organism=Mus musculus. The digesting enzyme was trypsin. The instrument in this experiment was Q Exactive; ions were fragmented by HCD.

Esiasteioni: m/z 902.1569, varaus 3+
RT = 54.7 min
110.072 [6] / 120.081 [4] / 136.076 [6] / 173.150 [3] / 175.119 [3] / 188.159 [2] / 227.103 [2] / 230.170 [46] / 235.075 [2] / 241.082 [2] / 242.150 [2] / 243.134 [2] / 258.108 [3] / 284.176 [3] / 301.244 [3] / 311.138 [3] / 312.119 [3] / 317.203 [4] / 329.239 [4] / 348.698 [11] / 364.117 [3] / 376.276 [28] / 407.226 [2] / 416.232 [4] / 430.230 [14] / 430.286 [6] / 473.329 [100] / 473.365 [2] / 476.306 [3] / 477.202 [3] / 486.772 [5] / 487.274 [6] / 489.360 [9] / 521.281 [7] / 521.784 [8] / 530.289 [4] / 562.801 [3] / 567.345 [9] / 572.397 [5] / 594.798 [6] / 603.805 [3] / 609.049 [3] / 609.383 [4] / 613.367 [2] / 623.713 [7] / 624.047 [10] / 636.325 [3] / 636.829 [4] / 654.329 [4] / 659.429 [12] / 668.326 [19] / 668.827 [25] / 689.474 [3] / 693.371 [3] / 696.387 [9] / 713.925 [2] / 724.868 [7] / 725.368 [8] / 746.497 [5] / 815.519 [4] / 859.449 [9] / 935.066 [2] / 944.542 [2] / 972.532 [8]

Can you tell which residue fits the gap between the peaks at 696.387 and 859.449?
The interval measures 163.062 and matches tyrosine (Y), residue mass 163.063.

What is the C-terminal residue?
Lysine, written K.

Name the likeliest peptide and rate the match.
(tmt)-SLHEYLSM(ox)ELLQEAGVSVPK(tmt) (confident)

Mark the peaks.
y1	376.276
y2	473.329
y3	572.397
y4	659.429
y6	815.519
b1	317.203
b2	430.286
b3	567.345
b3²⁺	284.176
b4	696.387
b4²⁺	348.698
b5	859.449
b5²⁺	430.230
b6	972.532
b6²⁺	486.772
b7²⁺	530.289
b8²⁺	603.805
b9²⁺	668.326
b10²⁺	724.868
b7-H2O²⁺	521.281
b8-H2O²⁺	594.798
a6	944.542
internal SM(ox)	235.075
internal LQ	242.150
internal EL	243.134
internal QE	258.108
internal SM(ox)E	364.117
internal LSM(ox)E	477.202
imm. H	110.072
imm. Y	136.076
intact tag	230.170
b6²⁺ isotope	487.274
b7-H2O²⁺ isotope	521.784
b9²⁺ isotope	668.827
b10²⁺ isotope	725.368

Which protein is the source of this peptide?
Succinate--CoA ligase [ADP-forming] subunit beta, mitochondrial (Sucla2, Q9Z2I9), residues 54 to 73.